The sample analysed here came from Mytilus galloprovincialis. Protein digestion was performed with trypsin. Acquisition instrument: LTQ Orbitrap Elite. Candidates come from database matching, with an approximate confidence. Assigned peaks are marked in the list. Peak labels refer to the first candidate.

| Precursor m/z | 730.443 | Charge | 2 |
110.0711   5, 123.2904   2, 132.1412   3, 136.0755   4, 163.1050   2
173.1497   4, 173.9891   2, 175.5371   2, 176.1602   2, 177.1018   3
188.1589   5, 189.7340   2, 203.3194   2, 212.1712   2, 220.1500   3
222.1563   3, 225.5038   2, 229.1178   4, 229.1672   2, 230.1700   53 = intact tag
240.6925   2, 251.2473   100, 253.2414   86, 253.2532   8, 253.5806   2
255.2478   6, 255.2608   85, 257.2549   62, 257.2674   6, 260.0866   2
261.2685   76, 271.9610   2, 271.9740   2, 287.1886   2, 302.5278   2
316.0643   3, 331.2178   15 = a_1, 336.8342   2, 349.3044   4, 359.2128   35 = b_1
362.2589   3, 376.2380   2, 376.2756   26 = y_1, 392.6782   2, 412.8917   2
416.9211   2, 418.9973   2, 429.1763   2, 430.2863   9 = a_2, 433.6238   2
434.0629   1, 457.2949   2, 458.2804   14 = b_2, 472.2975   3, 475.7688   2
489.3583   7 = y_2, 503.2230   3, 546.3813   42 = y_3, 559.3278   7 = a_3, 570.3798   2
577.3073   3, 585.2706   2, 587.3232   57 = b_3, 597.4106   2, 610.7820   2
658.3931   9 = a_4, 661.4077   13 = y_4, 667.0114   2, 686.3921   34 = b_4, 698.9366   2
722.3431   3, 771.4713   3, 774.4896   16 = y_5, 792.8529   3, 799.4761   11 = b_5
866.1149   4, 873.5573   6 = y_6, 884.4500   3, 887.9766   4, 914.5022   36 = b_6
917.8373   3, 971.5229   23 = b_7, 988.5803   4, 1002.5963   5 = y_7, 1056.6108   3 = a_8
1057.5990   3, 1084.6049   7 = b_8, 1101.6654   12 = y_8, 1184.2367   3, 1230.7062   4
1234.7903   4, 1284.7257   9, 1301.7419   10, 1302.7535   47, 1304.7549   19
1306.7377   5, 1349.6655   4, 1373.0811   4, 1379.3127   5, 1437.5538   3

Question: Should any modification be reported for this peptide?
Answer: Yes. Modification entry: a TMT 6/10/11-plex tag on the N-terminus and a TMT 6/10/11-plex tag on K9.

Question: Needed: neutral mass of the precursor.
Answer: It is 1458.871 Da, since (m/z − 1.00728) × 2 gives that value.

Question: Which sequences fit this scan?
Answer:
1) (+229.16)-EVEVIDGIK(+229.16) (confidence 0.99)

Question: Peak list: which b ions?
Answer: b1, b2, b3, b4, b5, b6, b7 and b8.

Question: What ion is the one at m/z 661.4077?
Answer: m/z 661.4077 is assigned as y_4, that is, the last 4 residues (DGIK), charge 1+.

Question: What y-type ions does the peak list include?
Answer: y1, y2, y3, y4, y5, y6, y7 and y8.